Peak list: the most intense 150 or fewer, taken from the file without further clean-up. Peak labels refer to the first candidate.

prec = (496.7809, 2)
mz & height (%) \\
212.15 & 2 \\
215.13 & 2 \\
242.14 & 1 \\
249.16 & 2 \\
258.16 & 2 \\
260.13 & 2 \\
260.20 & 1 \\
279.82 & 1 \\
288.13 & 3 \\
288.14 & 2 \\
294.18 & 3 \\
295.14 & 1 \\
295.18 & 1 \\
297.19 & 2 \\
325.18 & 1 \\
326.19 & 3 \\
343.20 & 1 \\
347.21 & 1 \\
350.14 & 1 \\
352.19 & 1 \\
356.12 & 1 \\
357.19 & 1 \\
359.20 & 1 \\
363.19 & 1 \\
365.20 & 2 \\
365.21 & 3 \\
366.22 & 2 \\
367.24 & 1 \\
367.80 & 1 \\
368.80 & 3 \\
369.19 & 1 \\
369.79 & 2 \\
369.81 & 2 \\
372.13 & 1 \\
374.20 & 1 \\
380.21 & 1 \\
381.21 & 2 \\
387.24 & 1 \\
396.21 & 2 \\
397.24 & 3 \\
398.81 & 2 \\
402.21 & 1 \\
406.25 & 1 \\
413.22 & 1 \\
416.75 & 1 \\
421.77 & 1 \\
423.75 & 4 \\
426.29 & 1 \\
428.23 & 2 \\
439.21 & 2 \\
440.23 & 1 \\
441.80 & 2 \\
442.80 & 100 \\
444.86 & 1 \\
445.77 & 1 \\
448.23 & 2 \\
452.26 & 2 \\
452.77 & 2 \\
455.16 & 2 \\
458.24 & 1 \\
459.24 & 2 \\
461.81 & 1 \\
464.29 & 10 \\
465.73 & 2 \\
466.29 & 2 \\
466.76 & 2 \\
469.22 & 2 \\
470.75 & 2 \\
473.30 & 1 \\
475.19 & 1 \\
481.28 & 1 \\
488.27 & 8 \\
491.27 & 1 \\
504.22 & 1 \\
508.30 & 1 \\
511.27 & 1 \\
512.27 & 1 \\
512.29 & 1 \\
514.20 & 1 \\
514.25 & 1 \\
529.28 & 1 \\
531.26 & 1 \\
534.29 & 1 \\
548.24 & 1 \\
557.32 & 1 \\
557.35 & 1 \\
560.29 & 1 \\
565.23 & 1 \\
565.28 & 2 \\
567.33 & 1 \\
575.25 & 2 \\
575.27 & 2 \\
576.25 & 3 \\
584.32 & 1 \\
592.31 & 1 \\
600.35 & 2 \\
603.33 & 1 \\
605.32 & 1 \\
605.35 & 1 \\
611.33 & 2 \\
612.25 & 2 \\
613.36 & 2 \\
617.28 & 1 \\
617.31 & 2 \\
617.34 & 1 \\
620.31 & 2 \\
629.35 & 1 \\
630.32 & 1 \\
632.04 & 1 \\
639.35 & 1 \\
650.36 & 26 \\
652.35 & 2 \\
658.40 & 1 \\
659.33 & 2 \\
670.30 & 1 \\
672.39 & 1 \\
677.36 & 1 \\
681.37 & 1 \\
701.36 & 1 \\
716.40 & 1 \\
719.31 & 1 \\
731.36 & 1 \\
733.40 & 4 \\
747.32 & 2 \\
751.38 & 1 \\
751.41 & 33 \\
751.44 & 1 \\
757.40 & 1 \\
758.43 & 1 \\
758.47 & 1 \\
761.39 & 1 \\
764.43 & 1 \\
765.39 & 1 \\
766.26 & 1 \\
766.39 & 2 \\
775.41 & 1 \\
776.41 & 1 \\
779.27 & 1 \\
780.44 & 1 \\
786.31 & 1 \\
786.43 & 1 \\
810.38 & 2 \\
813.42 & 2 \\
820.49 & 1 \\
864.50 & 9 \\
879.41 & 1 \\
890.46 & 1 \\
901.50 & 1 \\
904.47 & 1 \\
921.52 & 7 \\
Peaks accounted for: y2 +FK (294.18), y3 +A (365.21), y4 +V (464.29), y5 +W (650.36), y6 +T (751.41), y7 +L (864.50), y8 +G (921.52), b4 (343.20), b5 +W (529.28), y3-H2O (347.21), y6-H2O (733.40), y7-H2O^2 (423.75), y8-H2O^2 (452.26), b4-H2O (325.18), b5-H2O (511.27), b7-H2O (681.37), p-NH3^2 (488.27), internal-WVA (357.19), internal-GLTW (458.24), y2 M+1 (295.18)
Best match: AGLTWVAFK (near certain)
Modifications: none
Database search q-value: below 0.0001

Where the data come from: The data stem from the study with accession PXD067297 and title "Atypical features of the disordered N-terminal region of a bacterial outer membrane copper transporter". Sample species: Caulobacter vibrioides NA1000. Sample details: strain: NA1000; medium: PYE. enzyme=trypsin. MS instrument: timsTOF Pro.